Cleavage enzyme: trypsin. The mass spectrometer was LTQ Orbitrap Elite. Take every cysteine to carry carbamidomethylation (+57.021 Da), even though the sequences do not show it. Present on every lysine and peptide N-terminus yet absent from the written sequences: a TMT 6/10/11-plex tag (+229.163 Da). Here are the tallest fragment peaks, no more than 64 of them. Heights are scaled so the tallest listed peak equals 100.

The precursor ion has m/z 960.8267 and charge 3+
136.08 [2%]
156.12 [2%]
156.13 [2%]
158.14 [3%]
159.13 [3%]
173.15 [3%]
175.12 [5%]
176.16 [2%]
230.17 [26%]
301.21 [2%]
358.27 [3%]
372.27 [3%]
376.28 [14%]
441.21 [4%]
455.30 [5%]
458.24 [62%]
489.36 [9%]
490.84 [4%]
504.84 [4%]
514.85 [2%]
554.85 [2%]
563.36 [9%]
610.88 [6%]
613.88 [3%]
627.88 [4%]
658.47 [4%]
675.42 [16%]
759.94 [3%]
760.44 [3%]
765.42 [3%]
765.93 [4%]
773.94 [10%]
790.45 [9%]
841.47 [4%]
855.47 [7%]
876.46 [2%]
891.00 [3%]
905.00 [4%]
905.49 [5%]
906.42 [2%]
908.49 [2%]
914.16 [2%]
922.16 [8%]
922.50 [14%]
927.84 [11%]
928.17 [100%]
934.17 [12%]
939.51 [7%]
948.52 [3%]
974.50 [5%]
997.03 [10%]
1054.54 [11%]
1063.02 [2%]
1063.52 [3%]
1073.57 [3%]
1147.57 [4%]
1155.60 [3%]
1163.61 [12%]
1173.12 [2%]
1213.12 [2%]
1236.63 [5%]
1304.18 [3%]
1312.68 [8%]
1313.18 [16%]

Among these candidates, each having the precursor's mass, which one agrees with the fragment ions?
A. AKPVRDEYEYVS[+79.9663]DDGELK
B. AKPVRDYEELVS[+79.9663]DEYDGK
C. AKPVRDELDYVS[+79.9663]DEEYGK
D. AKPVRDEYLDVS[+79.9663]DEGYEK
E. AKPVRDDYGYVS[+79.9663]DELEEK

The peptide is AKPVRDEYEYVS[+79.9663]DDGELK (A).

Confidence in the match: 0.99
Fragment ions: y1 376.28, y2 489.36, y4 675.42, y5 790.45, y6 905.49, b1 301.21, b2 658.47, b6++ 563.36, b7++ 627.88, b9++ 773.94, b10++ 855.47, b11++ 905.00, y7-H3PO4 974.50, y8-H3PO4 1073.57, y9-H3PO4 1236.63, y16-H3PO4++ 1063.02, b6-NH3++ 554.85, b9-NH3++ 765.42, b12-H3PO4++ 939.51, b13-H3PO4++ 997.03, b14-H3PO4++ 1054.54, b16-H3PO4++ 1147.57, parent-H3PO4+++ 928.17, imm. Y 136.08, whole tag 230.17, b9-NH3++ iso1 765.93, y16-H3PO4++ iso1 1063.52